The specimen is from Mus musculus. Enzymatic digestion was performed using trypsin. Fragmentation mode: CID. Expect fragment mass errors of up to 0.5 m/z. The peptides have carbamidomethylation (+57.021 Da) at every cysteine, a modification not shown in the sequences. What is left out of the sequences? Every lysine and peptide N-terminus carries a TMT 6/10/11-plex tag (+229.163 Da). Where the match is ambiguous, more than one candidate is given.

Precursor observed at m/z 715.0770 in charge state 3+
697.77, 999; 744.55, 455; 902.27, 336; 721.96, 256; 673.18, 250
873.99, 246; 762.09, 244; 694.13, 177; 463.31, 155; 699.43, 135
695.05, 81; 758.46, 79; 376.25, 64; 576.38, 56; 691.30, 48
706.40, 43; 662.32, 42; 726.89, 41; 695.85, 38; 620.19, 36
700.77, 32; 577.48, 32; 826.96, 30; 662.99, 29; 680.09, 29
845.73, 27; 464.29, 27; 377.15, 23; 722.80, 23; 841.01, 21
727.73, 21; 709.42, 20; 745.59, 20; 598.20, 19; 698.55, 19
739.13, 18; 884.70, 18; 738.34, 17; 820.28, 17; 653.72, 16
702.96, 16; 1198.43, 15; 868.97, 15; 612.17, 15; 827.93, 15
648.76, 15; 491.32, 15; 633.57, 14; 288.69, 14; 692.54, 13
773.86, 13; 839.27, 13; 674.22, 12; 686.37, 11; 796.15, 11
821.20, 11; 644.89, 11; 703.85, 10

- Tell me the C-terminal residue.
  Lysine, i.e. K.

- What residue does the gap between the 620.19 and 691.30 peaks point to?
  Gap of 71.11 observed, consistent with residue mass 71.04 for alanine (A).

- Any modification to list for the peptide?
  No.

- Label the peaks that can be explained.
  376.25,y1
620.19,y3
691.30,y4
662.32,b9(2+)
726.89,b10(2+)
762.09,b11(2+)
826.96,b12(2+)
673.18,y4-H2O
377.15,y1 M+1
674.22,y4-H2O M+1

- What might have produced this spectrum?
  RPEILPLFQEAEDK
Certainty: secure

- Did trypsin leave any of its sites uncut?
  None.

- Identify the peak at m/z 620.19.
  Peak m/z 620.19 -> y3: the last 3 residues (EDK), charge 1+.

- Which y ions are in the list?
  y1, y3 and y4.

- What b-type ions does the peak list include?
  b9, b10, b11 and b12.